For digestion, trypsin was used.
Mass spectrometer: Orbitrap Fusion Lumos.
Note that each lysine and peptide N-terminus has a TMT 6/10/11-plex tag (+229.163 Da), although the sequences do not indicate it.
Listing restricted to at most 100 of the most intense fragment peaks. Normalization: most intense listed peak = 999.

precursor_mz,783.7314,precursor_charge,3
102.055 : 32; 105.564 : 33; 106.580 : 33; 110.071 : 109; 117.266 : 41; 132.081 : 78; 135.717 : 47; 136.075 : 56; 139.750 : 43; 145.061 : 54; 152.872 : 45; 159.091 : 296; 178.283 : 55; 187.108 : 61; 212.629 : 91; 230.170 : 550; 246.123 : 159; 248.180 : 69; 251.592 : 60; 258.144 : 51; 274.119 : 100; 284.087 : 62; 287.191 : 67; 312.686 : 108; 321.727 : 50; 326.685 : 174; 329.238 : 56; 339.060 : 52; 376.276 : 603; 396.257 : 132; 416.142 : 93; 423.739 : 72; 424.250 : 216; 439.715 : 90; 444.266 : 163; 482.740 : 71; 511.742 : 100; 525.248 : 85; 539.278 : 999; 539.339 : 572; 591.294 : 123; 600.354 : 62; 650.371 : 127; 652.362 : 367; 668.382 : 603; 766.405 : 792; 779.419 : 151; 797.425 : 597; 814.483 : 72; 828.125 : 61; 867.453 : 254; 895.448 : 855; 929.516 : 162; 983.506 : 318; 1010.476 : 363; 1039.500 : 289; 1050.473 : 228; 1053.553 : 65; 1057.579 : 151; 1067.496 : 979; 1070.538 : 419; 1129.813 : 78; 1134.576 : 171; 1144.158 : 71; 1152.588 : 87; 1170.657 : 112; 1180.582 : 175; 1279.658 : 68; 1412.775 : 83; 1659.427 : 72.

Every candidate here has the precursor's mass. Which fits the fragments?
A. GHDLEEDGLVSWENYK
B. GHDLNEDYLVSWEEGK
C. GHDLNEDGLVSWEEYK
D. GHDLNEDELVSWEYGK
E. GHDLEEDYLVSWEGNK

C: GHDLNEDGLVSWEEYK.

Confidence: high, 99%
Assignments: [(539.278, "b3"), (1067.496, "b8"), (895.448, "b6"), (766.405, "b5"), (376.276, "y1"), (668.382, "y3"), (797.425, "y4"), (539.339, "y2"), (230.170, "whole tag"), (1070.538, "y6"), (652.362, "b4"), (1010.476, "b7"), (983.506, "y5"), (159.091, "imm W"), (1039.500, "a8"), (867.453, "a6"), (1050.473, "b8-NH3"), (424.250, "b2"), (1180.582, "b9"), (326.685, "b4++"), (246.123, "int. SW-CO"), (779.419, "y4-H2O"), (396.257, "a2"), (650.371, "y3-H2O"), (110.071, "imm H"), (274.119, "int. SW"), (416.142, "int. NEDG"), (212.629, "b2++"), (439.715, "b6-NH3++"), (1152.588, "y7-NH3"), (525.248, "b8-H2O++"), (1279.658, "b10"), (287.191, "b1"), (187.108, "int. VS"), (136.075, "imm Y"), (102.055, "imm E")]